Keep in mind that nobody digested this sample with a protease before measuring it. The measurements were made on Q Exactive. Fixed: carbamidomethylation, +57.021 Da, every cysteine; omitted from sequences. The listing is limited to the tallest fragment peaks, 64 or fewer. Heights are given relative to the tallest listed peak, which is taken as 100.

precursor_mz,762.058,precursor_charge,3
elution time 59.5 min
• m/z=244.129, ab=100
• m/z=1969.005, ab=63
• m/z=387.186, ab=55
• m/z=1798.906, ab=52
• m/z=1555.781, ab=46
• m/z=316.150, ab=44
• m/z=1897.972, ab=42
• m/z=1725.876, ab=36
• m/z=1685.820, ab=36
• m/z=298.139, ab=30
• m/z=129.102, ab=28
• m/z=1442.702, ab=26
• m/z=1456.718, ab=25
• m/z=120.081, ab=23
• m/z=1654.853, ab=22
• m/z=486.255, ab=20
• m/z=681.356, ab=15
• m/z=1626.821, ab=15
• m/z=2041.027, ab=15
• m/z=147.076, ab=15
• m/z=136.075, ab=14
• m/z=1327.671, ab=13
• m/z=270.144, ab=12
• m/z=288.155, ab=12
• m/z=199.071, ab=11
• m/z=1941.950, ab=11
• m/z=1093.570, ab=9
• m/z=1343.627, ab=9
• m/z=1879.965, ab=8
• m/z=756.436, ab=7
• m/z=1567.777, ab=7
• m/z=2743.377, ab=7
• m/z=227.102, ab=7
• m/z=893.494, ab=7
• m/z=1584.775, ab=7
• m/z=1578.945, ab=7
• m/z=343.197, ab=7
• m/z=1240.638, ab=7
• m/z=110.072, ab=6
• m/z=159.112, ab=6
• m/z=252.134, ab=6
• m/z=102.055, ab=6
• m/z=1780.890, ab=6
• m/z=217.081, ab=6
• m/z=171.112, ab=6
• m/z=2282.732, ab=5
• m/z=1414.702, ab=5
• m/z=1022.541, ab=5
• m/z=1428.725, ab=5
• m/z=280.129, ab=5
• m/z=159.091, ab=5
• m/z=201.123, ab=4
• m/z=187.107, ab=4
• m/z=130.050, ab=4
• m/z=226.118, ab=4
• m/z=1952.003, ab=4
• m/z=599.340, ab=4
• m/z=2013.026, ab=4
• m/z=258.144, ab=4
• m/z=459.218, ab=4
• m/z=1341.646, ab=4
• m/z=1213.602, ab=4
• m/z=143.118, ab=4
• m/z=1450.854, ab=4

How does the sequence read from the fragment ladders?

The precursor m/z of 762.058 at charge 3+ translates to a neutral mass of 2283.152 Da.

y ions in order from the C-terminus, measured from water plus a proton (19.018):
y1 147.076: +128.058 = Q
y2 244.129: +97.053 = P
y3 343.197: +99.068 = V
y? 756.436: +413.239 = residues not identified by this step
y? 893.494: +137.058 = H
y? 1022.541: +129.047 = E
y? 1093.570: +71.029 = A
y? 1240.638: +147.068 = F
y? 1327.671: +87.033 = S
y? 1456.718: +129.047 = E
y? 1584.775: +128.057 = Q
y? 1685.820: +101.045 = T
y? 1798.906: +113.086 = L/I
y? 1897.972: +99.066 = V
y? 1969.005: +71.033 = A
What remains between the final y ion and the whole peptide (MH+)? 315.15 = residues not identified by this step

We read the b series from the N-terminus, starting from a proton (1.007):
b1 130.050: +129.043 = maybe E
b2 217.081: +87.031 = S
b3 316.150: +99.069 = V
b4 387.186: +71.036 = A
b5 486.255: +99.069 = V
b6 599.340: +113.085 = L/I
b? 1941.950: +1342.610 = residues not identified by this step
b? 2041.027: +99.077 = V
(MH+ - H2O) less the final b ion: 225.12 = a gap that may be P + Q (this step gives no order)

Combined: [129.043]SVAVLTQESFAEH[413.239]VPQ. These steps give only the mass of each gap. Any L could be I.

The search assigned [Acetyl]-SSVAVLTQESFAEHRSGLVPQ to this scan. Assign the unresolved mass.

Gap 129.043 -> [Acetyl]-S (129.043)
Gap 413.239 -> RSGL (413.239)
Total: 2283.150 Da calculated, 2283.152 Da from the precursor.

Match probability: 99%
What each peak is: y1 147.076, y2 244.129, y3 343.197, y7 756.436, y8 893.494, y9 1022.541, y10 1093.570, y11 1240.638, y12 1327.671, y13 1456.718, y14 1584.775, y15 1685.820, y16 1798.906, y17 1897.972, y18 1969.005, b1 130.050, b2 217.081, b3 316.150, b4 387.186, b5 486.255, b6 599.340, b18 1941.950, b19 2041.027, y2-18 226.118, y2-17 227.102, y16-18 1780.890, y17-18 1879.965, b2-18 199.071, b3-18 298.139, a1 102.055, a3 288.155, a19 2013.026, internal-VA-28 143.118, internal-SV-28 159.112, internal-VA 171.112, internal-SV 187.107, internal-SVA 258.144, Imm-H 110.072, Imm-F 120.081